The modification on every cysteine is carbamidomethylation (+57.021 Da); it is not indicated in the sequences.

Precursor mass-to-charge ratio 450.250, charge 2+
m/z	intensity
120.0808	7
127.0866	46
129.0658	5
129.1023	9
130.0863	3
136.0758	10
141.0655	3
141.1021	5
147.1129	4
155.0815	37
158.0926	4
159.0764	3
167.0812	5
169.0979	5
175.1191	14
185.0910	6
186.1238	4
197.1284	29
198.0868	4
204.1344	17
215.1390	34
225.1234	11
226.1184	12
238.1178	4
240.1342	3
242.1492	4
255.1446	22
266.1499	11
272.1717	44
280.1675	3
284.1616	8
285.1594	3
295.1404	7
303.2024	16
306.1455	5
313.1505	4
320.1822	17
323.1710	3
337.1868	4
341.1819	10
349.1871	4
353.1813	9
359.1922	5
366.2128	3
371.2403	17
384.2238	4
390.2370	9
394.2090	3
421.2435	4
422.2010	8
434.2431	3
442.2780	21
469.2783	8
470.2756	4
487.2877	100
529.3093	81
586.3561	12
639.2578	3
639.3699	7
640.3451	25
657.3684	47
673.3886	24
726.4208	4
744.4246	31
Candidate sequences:
1) ELQSAVPR (0.99)
PTMs: none
Chemical formula: C38H66N12O13
Monoisotopic mass: 898.4872 Da
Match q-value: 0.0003
Protein's organism: Homo sapiens
Precursor neutral mass: 898.485 Da
Order taken from the database: E1-L2
Peak labels: int(SA-H2O) at 141.0655 | y1-NH3 at 158.0926 | int(SA) at 159.0764 | y1 at 175.1191 | int(VP) at 197.1284 | a2 at 215.1390 | b2-H2O at 225.1234 | int(LQ) at 242.1492 | y2-NH3 at 255.1446 | y2 at 272.1717 | y6-H2O^2 at 320.1822 | b3-H2O at 353.1813 | y3 at 371.2403 | y4 at 442.2780 | y5 at 529.3093 | y6-NH3 at 640.3451 | y6 at 657.3684
Further peaks fit a co-eluting peptide: GPASVPSVGK/2 at m/z 449.75, with y1 at 147.1129 | b2 at 155.0815 | y2 at 204.1344 | b3 at 226.1184 | y3 at 303.2024 | b4 at 313.1505 | y4 at 390.2370 | y5 at 487.2877 | y6 at 586.3561 | y7 at 673.3886 | y8 at 744.4246

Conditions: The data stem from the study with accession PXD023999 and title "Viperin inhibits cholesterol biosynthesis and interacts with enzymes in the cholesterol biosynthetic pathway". Biological source: Homo sapiens. Sample details: strain: HEK293T; material: cells; genotype: 3x-FLAG empty vector; treatment: anti-FLAG pull-down; extract: anti-FLAG immunoprecipitation. The digest was prepared with trypsin. Mass spectrometer Orbitrap Fusion, fragmentation HCD.